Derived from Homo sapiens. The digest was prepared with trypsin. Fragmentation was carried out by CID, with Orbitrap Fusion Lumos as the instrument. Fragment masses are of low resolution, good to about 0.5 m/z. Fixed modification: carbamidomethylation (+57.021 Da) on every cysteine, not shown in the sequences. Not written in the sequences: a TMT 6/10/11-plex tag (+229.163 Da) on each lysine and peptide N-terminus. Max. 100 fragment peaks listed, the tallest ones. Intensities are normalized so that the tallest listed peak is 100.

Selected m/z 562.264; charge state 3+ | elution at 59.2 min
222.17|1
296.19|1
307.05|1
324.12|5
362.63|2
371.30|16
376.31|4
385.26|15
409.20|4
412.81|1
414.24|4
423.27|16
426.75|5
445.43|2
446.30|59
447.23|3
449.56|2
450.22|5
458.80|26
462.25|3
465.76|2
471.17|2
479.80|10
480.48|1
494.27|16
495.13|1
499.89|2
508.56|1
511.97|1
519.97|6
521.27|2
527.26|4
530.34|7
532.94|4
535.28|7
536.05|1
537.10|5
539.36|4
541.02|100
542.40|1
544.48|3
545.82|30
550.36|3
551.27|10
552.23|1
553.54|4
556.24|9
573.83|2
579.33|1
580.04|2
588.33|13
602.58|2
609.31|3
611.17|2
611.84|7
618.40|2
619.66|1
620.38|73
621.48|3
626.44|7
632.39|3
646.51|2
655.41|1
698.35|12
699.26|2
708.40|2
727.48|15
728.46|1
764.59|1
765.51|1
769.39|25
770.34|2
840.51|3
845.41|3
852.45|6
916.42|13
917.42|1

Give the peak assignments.
m/z 620.38: y10(2+)
m/z 446.30: b2
m/z 458.80: y8(2+) or b5(2+)
m/z 769.39: y7 or b4
m/z 494.27: b6(2+)
m/z 385.26: y7(2+) or b4(2+)
m/z 916.42: y8 or b5
m/z 698.35: y6
m/z 551.27: y5
m/z 556.24: precursor-H2O(3+)
m/z 450.22: y4
m/z 527.26: y9(2+)
m/z 632.39: b3
m/z 447.23: b2 M+1
m/z 699.26: y6 M+1
m/z 552.23: y5 M+1

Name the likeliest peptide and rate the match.
TDWHM(ox)AFTGMSR
Estimated probability: 0.99

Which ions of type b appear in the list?
b2, b3 and b6.

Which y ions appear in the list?
y4, y5, y6, y9 and y10.